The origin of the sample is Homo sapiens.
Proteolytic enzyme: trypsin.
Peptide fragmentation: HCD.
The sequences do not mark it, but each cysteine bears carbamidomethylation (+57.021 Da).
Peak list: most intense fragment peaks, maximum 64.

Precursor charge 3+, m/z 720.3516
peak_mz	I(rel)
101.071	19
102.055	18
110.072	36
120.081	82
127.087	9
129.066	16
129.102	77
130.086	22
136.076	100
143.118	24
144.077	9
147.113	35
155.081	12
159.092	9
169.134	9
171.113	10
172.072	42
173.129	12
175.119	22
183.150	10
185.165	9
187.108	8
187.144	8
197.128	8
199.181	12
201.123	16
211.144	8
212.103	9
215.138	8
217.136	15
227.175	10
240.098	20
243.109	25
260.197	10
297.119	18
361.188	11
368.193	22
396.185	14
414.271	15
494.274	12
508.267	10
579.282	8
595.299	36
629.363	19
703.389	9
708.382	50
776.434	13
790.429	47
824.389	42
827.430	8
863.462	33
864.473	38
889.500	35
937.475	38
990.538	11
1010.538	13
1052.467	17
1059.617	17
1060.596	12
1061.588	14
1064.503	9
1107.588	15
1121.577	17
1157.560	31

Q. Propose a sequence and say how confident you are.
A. (+43.01)-GAALDVHESEPFSFSQGPLK
Match probability: 99%

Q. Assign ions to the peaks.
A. 120.081 imm. F | 129.102 y1-H2O | 172.072 b2 | 110.072 imm. H | 147.113 y1 | 863.462 y8 | 243.109 b3 | 130.086 y1-NH3 | 629.363 y6 | 101.071 imm. Q | 102.055 imm. E | 1052.467 b10 | 414.271 y4 | 1107.588 y10 | 776.434 y7 | 1010.538 y9 | 260.197 y2 | 144.077 a2

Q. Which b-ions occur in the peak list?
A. b2, b3 and b10.

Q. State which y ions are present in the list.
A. y1, y2, y4, y6, y7, y8, y9 and y10.